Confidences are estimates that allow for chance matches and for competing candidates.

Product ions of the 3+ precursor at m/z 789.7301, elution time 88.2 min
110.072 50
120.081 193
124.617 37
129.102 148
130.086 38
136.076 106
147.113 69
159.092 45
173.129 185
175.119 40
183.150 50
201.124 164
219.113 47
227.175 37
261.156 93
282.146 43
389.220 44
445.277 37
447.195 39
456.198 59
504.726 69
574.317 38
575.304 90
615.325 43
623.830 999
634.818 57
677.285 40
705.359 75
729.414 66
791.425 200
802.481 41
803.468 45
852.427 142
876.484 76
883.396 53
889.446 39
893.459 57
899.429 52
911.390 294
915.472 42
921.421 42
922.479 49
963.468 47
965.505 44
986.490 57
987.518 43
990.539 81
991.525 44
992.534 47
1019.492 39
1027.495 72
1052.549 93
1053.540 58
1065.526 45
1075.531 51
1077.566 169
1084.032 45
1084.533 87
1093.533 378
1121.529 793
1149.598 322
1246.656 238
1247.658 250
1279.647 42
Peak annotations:
mz,ion
147.113,y1 +K
261.156,y2 +N
445.277,y4 +LA
574.317,y5 +E
705.359,y6 +M
852.427,y7 +F
965.505,y8 +I
1052.549,y9 +S
1149.598,y10 +P
575.304,y10(2+)
1246.656,y11 +P
623.830,y11(2+)
1027.495,y18(2+)
1084.032,y19(2+) +I
201.124,b2 +SL
911.390,b8
1121.529,b10 +PL
129.102,y1-H2O
130.086,y1-NH3
173.129,a2
883.396,a8
1093.533,a10
227.175,LI internal
282.146,PPS internal
120.081,immonium F
1084.533,y19(2+) iso1
1247.658,y11 iso1
Possible sequences:
1) SLIEQC(cam)SAPLPPSIFMELANK + a sodium ion in place of a proton (+21.982 Da) (site open): fairly confident
Neutral mass: 2366.168 Da

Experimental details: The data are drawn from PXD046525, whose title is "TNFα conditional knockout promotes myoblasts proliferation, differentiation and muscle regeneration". Sample organism: Mus musculus. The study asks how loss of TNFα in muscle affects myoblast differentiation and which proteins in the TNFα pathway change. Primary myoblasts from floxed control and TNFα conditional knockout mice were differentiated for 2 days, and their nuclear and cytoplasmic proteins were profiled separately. Cleaved with trypsin. The instrument was Orbitrap Exploris 480, and the fragmentation method was HCD.